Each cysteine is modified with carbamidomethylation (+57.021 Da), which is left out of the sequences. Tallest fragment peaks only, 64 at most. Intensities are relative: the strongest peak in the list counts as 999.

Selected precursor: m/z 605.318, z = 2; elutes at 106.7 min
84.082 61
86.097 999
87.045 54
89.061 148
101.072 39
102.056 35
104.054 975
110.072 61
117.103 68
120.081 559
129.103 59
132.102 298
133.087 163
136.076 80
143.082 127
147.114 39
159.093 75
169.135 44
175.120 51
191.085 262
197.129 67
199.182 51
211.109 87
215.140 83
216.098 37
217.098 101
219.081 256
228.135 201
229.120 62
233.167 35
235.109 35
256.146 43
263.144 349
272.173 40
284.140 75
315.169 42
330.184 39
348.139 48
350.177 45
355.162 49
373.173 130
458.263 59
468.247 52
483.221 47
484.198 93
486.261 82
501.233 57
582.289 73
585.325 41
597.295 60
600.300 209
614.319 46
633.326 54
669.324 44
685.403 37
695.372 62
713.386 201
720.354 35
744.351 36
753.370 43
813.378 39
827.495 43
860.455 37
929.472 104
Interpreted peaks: 132.102 y1; 263.144 y2; 350.177 y3; 228.135 b2; 315.169 b3; 600.300 b6; 713.386 b7; 860.455 b8; 211.109 b2-17; 355.162 b4-17; 468.247 b5-17; 582.289 b6-18; 695.372 b7-18; 929.472 b9-18; 191.085 internal-SM-28; 216.098 internal-QS; 217.098 internal-FS-18; 219.081 internal-SM; 229.120 internal-LD; 235.109 internal-FS; 373.173 internal-SGLD; 86.097 immonium L/I; 101.072 immonium Q; 104.054 immonium M; 120.081 immonium F
Sequences that fit:
* VQSGLDLFSML | high, 99%
Modifications: none
Formula: C54H88N12O17S
Monoisotopic mass: 1208.6111 Da
Protein's organism: Homo sapiens

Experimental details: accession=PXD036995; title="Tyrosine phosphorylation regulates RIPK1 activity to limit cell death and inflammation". Sampled organism(s): Homo sapiens. Recorded for this sample: strain: HEK293T; material: cells; genotype: overexpression of Flag-tagged human RIPK1; treatment: anti-Flag pull-down of Flag-RIPK1; extract: anti-Flag immunoprecipitate, in-gel tryptic digest. Proteolysis was carried out with trypsin. Instrument used: Orbitrap Fusion. Fragmentation used: HCD.